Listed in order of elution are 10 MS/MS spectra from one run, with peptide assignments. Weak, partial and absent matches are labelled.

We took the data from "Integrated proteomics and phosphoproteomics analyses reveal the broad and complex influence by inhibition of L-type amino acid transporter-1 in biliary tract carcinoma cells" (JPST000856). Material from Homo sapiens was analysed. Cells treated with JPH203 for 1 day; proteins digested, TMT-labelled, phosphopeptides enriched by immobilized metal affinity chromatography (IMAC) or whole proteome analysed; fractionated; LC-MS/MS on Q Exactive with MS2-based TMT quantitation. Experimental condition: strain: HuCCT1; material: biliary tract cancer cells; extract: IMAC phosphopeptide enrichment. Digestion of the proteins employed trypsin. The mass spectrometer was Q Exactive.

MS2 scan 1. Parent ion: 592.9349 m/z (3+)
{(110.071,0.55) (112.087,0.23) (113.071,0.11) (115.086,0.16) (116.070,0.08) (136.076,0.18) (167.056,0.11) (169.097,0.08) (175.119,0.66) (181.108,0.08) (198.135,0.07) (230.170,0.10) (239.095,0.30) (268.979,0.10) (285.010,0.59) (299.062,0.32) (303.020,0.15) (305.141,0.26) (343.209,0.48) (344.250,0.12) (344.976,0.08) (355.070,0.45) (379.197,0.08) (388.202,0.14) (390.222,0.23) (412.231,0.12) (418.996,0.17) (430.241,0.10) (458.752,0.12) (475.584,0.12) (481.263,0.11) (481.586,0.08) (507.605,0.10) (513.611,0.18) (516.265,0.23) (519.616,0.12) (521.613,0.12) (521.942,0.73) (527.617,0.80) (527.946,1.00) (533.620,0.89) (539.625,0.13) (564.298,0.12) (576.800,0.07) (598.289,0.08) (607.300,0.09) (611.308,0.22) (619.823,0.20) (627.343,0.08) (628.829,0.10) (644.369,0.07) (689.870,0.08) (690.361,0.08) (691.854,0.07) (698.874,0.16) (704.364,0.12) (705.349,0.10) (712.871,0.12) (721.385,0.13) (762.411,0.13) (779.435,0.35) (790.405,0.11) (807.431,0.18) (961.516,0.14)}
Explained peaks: 175.119 is y1 | 343.209 is y3 | 644.369 is b5 | 807.431 is b6 | 412.231 is y4-H3PO4 | 627.343 is b5-NH3 | 790.405 is b6-NH3 | 779.435 is a6 | 110.071 is Imm-H | 112.087 is Imm-R-NH3 | 136.076 is Imm-Y | 230.170 is intact tag
Peptide matches:
* (tmt)-RGGSGYHS(ph)RS(ph)PAR (90%)

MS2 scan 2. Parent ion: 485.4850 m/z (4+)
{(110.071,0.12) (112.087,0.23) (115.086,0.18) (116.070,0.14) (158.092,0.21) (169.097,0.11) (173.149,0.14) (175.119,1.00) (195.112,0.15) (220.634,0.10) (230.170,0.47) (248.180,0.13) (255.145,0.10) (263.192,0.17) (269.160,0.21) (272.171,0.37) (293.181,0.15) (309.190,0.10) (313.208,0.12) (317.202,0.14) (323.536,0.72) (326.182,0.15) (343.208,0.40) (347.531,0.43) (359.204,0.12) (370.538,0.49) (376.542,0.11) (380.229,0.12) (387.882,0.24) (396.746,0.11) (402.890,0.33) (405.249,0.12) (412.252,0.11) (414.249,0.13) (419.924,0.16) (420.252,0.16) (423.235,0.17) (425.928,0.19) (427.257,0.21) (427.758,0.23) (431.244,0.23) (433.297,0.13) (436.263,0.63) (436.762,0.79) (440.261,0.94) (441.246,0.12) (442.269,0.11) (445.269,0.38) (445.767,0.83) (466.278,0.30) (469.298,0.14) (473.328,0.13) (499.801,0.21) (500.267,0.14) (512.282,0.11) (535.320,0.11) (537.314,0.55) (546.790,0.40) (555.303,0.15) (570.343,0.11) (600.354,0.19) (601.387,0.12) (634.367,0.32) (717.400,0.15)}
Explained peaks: 175.119 is y1 | 343.208 is y3 | 440.261 is y4 | 220.634 is y4²⁺ | 537.314 is y5 | 269.160 is y5²⁺ | 634.367 is y6 | 317.202 is b1 | 431.244 is b2 | 158.092 is y1-NH3 | 326.182 is y3-NH3 | 423.235 is y4-NH3 | 500.267 is b3-H3PO4 | 112.087 is Imm-R-NH3 | 230.170 is intact tag
Peptide matches:
* (tmt)-SNS(ph)LRRDS(ph)PPPPAR (98%)

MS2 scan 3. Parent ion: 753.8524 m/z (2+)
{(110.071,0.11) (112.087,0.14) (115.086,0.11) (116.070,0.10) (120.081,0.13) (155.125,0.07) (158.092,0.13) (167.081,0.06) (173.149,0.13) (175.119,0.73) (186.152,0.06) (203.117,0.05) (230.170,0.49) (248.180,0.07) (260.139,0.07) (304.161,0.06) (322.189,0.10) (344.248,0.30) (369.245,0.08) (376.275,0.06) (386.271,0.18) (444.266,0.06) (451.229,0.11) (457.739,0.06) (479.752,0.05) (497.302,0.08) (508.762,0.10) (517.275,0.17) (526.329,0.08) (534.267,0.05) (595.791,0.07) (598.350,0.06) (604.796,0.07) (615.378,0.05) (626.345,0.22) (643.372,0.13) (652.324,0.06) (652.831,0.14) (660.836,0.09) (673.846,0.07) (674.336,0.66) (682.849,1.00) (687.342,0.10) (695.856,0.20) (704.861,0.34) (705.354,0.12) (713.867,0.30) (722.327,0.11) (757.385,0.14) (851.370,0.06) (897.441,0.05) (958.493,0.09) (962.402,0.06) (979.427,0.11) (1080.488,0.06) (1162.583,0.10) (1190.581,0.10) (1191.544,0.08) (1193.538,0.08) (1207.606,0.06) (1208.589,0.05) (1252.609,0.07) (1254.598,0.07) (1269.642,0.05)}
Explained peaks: 175.119 is y1 | 304.161 is y2 | 451.229 is y3 | 386.271 is b1 | 643.372 is b3 | 158.092 is y1-NH3 | 534.267 is y4-H3PO4 | 497.302 is b2-NH3 | 626.345 is b3-NH3 | 757.385 is b4-NH3 | 958.493 is b6-H3PO4 | 479.752 is b6-H3PO4²⁺ | 615.378 is a3 | 704.861 is parent-H3PO4²⁺ | 112.087 is Imm-R-NH3 | 120.081 is Imm-F | 230.170 is intact tag
Peptide matches:
* (tmt)-RQEMTT(ph)FER (95%)

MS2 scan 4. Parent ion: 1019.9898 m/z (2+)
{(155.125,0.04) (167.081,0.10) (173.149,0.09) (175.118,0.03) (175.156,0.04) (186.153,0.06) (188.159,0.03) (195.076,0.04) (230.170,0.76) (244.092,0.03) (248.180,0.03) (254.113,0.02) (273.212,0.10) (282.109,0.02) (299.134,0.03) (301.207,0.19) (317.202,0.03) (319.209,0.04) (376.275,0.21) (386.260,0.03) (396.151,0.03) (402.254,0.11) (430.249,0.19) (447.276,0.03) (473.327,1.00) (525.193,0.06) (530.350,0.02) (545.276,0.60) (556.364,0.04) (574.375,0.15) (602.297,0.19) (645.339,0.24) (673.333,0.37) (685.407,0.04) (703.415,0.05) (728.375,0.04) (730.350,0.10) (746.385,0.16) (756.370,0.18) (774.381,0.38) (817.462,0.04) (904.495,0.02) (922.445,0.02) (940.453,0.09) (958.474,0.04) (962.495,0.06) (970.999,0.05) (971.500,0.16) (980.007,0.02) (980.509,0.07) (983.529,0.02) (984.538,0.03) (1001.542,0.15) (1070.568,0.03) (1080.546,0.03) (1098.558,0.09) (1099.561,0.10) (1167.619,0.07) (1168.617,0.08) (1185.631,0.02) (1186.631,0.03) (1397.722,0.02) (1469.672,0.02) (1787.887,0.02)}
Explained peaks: 376.275 is y1 | 473.327 is y2 | 574.375 is y3 | 703.415 is y4 | 817.462 is y5 | 904.495 is y6 | 1001.542 is y7 | 1185.631 is y9 | 301.207 is b1 | 430.249 is b2 | 545.276 is b3 | 602.297 is b4 | 673.333 is b5 | 556.364 is y3-H2O | 685.407 is y4-H2O | 983.529 is y7-H2O | 1070.568 is y8-H2O | 1167.619 is y9-H2O | 756.370 is b6-H3PO4 | 940.453 is b8-H3PO4 | 273.212 is a1 | 402.254 is a2 | 645.339 is a5 | 970.999 is parent-H3PO4²⁺ | 244.092 is internal NE | 299.134 is internal PSN | 230.170 is intact tag | 1168.617 is y9-H2O 13C | 1186.631 is y9 13C
Peptide matches:
* (tmt)-AEDGAT(ph)PSPSNETPK(tmt) (65%)
* (tmt)-AEDGATPS(ph)PSNETPK(tmt) (30%)
The site of the modification is ambiguous.

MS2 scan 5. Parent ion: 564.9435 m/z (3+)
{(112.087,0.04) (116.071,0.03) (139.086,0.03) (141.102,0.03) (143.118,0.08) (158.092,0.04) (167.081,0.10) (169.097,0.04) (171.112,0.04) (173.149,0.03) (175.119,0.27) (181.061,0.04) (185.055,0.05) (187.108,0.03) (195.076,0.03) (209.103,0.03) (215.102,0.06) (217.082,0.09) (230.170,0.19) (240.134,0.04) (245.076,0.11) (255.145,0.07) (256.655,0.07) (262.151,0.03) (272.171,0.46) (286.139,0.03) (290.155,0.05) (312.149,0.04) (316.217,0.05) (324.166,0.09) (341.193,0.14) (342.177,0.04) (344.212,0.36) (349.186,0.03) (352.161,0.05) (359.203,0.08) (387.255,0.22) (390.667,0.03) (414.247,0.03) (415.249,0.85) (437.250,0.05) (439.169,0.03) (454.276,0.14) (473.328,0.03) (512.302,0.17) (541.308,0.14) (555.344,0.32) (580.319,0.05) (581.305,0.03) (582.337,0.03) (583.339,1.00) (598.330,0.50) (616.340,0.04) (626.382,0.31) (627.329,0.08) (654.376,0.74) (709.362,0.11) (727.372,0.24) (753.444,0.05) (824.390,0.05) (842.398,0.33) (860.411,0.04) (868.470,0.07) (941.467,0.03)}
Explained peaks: 175.119 is y1 | 272.171 is y2 | 439.169 is y3 | 344.212 is b1 | 415.249 is b2 | 512.302 is b3 | 583.339 is b4 | 654.376 is b5 | 753.444 is b6 | 868.470 is b7 | 158.092 is y1-NH3 | 255.145 is y2-NH3 | 341.193 is y3-H3PO4 | 454.276 is y4-H3PO4 | 541.308 is y5-H3PO4 | 598.330 is y6-H3PO4 | 727.372 is y7-H3PO4 | 842.398 is y8-H3PO4 | 941.467 is y9-H3PO4 | 316.217 is a1 | 387.255 is a2 | 555.344 is a4 | 626.382 is a5 | 141.102 is internal AP-CO | 143.118 is internal AV-CO | 169.097 is internal AP | 171.112 is internal AV | 187.108 is internal VD-CO | 215.102 is internal VD | 217.082 is internal DE-CO | 240.134 is internal APA | 245.076 is internal DE | 286.139 is internal AVD | 112.087 is Imm-R-NH3 | 230.170 is intact tag
Peptide matches:
* (tmt)-NAPAAVDEGSIS(ph)PR (95%)

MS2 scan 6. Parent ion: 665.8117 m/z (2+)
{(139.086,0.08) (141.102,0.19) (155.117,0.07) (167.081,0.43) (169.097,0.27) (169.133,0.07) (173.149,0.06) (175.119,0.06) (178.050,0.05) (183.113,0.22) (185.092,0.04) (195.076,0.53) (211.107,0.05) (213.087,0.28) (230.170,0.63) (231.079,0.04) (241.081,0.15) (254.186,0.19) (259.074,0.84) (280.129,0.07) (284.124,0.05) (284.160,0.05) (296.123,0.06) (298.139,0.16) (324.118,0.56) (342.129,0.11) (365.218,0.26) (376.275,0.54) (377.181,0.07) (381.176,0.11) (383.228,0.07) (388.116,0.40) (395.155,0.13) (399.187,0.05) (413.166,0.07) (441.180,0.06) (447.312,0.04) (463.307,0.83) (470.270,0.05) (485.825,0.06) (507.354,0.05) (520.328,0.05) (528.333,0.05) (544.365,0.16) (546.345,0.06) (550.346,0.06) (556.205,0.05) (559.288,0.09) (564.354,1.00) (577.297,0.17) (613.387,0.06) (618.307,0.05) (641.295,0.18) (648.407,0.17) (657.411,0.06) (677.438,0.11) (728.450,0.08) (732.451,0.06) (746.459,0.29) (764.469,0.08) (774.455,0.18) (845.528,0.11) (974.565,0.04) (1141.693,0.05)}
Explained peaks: 376.275 is y1 | 463.307 is y2 | 550.346 is y3 | 974.565 is y7 | 259.074 is b2-H3PO4 | 230.170 is intact tag
Peptide matches:
* (ac)-M(ox)S(ph)VDPLSSK(tmt) (95%)

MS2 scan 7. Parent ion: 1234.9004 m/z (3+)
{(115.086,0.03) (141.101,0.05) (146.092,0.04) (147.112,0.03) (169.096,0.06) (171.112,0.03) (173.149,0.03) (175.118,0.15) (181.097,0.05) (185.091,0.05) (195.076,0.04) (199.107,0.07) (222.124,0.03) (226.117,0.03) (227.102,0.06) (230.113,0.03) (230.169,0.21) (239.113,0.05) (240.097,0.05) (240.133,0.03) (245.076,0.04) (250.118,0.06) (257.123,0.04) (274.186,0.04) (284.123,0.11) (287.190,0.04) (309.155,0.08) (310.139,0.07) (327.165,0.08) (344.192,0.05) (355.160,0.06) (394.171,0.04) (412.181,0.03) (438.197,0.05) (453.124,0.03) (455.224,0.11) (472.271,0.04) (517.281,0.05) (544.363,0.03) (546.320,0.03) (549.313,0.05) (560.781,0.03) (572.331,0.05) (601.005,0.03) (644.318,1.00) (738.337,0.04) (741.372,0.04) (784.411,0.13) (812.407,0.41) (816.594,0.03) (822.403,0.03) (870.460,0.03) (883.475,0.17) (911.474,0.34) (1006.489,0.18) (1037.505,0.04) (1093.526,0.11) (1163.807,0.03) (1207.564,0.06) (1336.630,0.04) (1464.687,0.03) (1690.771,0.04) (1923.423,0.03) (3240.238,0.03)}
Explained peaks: 175.118 is y1 | 274.186 is y2 | 549.313 is y4 | 822.403 is y7 | 455.224 is y8²⁺ | 1006.489 is y9 | 1093.526 is y10 | 1207.564 is y11 | 287.190 is b1 | 472.271 is b3 | 644.318 is b5 | 741.372 is b6 | 812.407 is b7 | 911.474 is b8 | 784.411 is a7 | 883.475 is a8 | 141.101 is internal PA-CO | 169.096 is internal PA | 171.112 is internal AV | 181.097 is internal PT-H2O | 185.091 is internal PS | 199.107 is internal PT | 226.117 is internal QP | 227.102 is internal PE | 230.113 is internal TQ | 257.123 is internal QQ | 284.123 is internal DPA | 309.155 is internal PTQ-H2O | 327.165 is internal PTQ | 355.160 is internal PEQ | 412.181 is internal QPAD | 230.169 is intact tag
Peptide matches:
* (tmt)-GGQGDPAVPTQQPADPST(ph)PEQQNSPSGSEQFVR (55%)
* (tmt)-GGQGDPAVPTQQPADPS(ph)TPEQQNSPSGSEQFVR (20%)
* (tmt)-GGQGDPAVPT(ph)QQPADPSTPEQQNSPSGSEQFVR (15%)
The site of the modification is ambiguous.

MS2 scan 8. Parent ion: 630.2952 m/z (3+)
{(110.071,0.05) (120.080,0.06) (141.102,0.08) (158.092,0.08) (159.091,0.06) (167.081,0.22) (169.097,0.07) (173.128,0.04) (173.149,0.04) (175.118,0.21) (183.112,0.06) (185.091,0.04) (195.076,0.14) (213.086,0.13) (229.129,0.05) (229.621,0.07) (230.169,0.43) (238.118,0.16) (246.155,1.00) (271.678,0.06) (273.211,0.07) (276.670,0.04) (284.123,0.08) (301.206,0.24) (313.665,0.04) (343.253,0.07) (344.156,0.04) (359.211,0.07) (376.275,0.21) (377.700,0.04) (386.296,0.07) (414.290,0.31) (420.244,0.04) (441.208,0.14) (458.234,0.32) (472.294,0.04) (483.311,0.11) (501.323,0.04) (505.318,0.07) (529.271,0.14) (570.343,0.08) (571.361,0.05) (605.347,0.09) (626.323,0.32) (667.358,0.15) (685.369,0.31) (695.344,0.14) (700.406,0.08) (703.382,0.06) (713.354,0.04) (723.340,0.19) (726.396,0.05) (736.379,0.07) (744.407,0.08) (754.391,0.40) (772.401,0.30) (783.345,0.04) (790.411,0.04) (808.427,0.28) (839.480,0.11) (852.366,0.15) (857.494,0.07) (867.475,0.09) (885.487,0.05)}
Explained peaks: 175.118 is y1 | 246.155 is y2 | 458.234 is y4 | 229.621 is y4²⁺ | 529.271 is y5 | 626.323 is y6 | 313.665 is y6²⁺ | 301.206 is b1 | 414.290 is b2 | 501.323 is b3 | 783.345 is b5 | 158.092 is y1-NH3 | 229.129 is y2-NH3 | 344.156 is y3-NH3 | 441.208 is y4-NH3 | 695.344 is y7-H3PO4 | 808.427 is y8-H3PO4 | 483.311 is b3-H2O | 570.343 is b4-H3PO4 | 685.369 is b5-H3PO4 | 772.401 is b6-H3PO4 | 852.366 is b6-H2O | 885.487 is b7-H3PO4 | 273.211 is a1 | 386.296 is a2 | 141.102 is internal PA-CO | 169.097 is internal PA | 185.091 is internal PD-CO | 213.086 is internal PD | 284.123 is internal APD | 230.169 is intact tag
Peptide matches:
* (tmt)-ALSS(ph)DSILS(ph)PAPDAR (75%)
* (tmt)-ALS(ph)SDSILS(ph)PAPDAR (15%)
* (tmt)-ALSSDS(ph)ILS(ph)PAPDAR (10%)
The site of the modification is ambiguous.

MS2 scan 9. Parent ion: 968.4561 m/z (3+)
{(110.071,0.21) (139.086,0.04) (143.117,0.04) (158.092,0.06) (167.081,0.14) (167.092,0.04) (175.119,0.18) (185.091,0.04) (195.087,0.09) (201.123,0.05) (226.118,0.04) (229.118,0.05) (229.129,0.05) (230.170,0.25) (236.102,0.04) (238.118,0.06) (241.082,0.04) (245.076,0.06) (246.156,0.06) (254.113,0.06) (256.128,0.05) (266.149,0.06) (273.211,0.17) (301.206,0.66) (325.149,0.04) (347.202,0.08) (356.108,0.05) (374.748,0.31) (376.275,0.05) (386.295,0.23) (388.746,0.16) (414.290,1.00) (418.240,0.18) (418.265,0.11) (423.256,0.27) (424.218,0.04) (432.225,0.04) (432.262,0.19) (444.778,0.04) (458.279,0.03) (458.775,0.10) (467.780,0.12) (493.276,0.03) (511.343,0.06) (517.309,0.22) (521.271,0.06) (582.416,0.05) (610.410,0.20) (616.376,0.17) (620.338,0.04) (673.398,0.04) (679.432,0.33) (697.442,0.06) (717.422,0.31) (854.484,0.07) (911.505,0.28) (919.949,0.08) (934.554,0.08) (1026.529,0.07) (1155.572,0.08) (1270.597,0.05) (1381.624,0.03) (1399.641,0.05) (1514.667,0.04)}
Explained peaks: 175.119 is y1 | 246.156 is y2 | 347.202 is y3 | 418.240 is y4 | 517.309 is y5 | 616.376 is y6 | 717.422 is y7 | 854.484 is y8 | 911.505 is y9 | 1026.529 is y10 | 1155.572 is y11 | 1270.597 is y12 | 1399.641 is y13 | 1514.667 is y14 | 301.206 is b1 | 414.290 is b2 | 511.343 is b3 | 610.410 is b4 | 697.442 is b5 | 158.092 is y1-NH3 | 229.129 is y2-NH3 | 1381.624 is y13-H2O | 679.432 is b5-H2O | 934.554 is b8-H3PO4 | 273.211 is a1 | 386.295 is a2 | 582.416 is a4 | 167.081 is internal SP-H2O | 167.092 is internal GH-CO | 185.091 is internal SP | 195.087 is internal GH | 201.123 is internal TV | 229.118 is internal VE | 245.076 is internal ED | 110.071 is Imm-H | 230.170 is intact tag
Peptide matches:
* (tmt)-AIPVSPS(ph)AVEEDEDEDGHTVVATAR (80%)
* (tmt)-AIPVS(ph)PSAVEEDEDEDGHTVVATAR (15%)
The site of the modification is ambiguous.

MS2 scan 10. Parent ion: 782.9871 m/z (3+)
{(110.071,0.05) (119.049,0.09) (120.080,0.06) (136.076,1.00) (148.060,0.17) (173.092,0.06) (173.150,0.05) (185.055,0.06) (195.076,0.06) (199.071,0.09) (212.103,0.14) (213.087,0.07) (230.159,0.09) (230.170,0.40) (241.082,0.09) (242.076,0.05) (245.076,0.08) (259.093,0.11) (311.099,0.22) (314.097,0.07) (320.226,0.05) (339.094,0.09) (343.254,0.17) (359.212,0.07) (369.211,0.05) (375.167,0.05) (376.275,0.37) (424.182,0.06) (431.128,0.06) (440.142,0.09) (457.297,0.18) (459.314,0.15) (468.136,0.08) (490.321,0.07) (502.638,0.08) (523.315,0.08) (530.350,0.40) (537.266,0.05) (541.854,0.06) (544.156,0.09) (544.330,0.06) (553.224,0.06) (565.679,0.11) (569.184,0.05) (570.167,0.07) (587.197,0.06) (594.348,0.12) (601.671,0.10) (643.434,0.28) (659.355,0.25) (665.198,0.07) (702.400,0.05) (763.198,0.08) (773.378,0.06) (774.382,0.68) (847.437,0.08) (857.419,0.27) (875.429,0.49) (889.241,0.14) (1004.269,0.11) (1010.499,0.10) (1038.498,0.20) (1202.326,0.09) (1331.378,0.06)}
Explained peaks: 148.060 is y1 | 343.254 is b1 | 457.297 is b2 | 544.330 is b3 | 659.355 is b4 | 774.382 is b5 | 875.429 is b6 | 1038.498 is b7 | 259.093 is y2-H2O | 857.419 is b6-H2O | 847.437 is a6 | 1010.499 is a7 | 136.076 is Imm-Y | 230.170 is intact tag
Peptide matches:
* (tmt)-LNSDDTYQTALLS(ph)GS(ph)DEE (35%)
* (tmt)-LNSDDTYQT(ph)ALLS(ph)GSDEE (30%)
* (tmt)-LNSDDTYQT(ph)ALLSGS(ph)DEE (25%)
The site of the modification is ambiguous.